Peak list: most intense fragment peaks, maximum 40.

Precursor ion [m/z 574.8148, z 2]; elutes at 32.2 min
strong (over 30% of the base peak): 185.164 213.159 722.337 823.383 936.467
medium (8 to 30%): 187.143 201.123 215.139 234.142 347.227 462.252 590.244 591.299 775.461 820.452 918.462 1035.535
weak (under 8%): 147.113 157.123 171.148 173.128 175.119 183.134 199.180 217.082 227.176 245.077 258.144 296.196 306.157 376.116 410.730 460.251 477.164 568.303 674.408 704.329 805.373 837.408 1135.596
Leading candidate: LVLTMEDLSK
Confidence in the match: 0.99
Also possible: none found
PTMs: none; Formula: C50H89N11O17S; Precursor mass error: -0.7 ppm; Matched intensity: 80%; Order not shown by the fragments: none
Peaks accounted for: 147.11 y1, 173.13 int LS-28, 185.16 a2, 187.14 int LT-28, 201.12 int LS, 213.16 b2, 215.14 int LT, 217.08 int ED-28, 234.14 y2, 245.08 int ED, 347.23 y3, 376.12 int MED, 462.25 y4, 477.16 int TMED, 591.30 y5, 704.33 y6-18, 722.34 y6, 805.37 y7-18, 823.38 y7, 918.46 y8-18, 936.47 y8, 1035.54 y9

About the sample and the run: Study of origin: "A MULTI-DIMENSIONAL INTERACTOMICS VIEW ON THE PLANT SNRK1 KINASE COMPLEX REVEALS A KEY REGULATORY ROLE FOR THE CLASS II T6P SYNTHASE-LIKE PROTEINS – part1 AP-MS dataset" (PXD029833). Organism(s): Arabidopsis thaliana. Proteins were digested with trypsin.